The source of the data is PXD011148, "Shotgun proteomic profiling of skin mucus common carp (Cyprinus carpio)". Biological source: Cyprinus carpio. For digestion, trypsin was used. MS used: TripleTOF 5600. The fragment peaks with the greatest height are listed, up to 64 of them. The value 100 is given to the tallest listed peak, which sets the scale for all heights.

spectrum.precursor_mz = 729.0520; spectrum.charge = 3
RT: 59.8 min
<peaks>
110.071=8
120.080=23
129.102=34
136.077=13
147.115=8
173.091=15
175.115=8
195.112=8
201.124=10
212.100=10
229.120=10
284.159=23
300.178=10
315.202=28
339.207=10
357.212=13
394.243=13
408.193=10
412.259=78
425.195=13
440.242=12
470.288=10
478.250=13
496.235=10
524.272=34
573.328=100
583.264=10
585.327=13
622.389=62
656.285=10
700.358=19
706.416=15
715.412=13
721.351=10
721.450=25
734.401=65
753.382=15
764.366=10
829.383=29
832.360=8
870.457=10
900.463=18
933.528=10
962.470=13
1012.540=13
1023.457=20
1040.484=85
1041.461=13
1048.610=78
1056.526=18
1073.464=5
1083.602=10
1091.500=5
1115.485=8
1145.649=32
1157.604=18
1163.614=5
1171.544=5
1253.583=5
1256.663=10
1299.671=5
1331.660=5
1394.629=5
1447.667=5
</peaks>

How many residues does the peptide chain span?
20 residues.

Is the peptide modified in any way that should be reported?
None.

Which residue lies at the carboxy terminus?
That is lysine (K).

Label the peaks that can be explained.
573.328 is y11(2+); 1040.484 is b9; 1048.610 is y10; 412.259 is y4; 734.401 is y14-18(2+); 622.389 is y6; 129.102 is y1-18; 524.272 is int PPTEV; 1145.649 is y11; 829.383 is b7; 315.202 is y3; 721.450 is y7; 284.159 is b5-18(2+); 1023.457 is b9-17; 700.358 is b6; 585.327 is b5; 394.243 is y4-18; 357.212 is b3; 201.124 is a2; 933.528 is y9-18; 229.120 is b2; 339.207 is b3-18; 470.288 is b4; 195.112 is int PP; 147.115 is y1; 1447.667 is b13-17

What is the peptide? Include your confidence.
DLKIDDEPNPPTEVPLPPAK
Estimated confidence: near certain, 99%